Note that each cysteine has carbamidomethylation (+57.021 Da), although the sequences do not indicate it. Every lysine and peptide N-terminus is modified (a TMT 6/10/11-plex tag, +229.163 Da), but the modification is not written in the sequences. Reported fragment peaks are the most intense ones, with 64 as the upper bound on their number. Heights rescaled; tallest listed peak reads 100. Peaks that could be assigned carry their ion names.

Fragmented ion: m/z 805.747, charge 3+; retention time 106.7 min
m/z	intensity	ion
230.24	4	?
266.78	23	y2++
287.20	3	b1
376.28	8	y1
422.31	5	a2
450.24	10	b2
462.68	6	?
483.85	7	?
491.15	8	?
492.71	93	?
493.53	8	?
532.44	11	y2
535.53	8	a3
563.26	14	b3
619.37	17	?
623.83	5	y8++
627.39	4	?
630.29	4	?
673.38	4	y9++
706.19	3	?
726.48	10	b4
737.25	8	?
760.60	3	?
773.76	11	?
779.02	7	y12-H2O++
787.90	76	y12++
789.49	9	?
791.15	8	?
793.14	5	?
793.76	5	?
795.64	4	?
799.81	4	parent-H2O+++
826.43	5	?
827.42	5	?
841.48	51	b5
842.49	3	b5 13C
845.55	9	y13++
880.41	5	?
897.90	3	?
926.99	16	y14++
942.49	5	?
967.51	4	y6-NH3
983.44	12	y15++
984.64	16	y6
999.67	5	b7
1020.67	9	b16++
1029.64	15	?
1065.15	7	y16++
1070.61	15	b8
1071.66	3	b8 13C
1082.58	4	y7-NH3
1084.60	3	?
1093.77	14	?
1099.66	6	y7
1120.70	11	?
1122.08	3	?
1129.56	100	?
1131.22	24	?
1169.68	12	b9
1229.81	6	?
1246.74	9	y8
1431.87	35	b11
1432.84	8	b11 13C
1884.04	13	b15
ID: GYLYDTGAVFDSSYDRK (confident, 99%)
PTMs: only the fixed ones
Calculated mass: 2414.2160 Da
Backbone bonds with an ion: 12 of 16
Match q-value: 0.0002
Species: Paratrimastix pyriformis

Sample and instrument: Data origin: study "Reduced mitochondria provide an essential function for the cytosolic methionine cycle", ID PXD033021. Species of origin: Paratrimastix pyriformis. Proteolysis: trypsin. Spectra from Orbitrap Fusion, fragmentation method CID. Expect fragment mass errors of up to 0.5 m/z.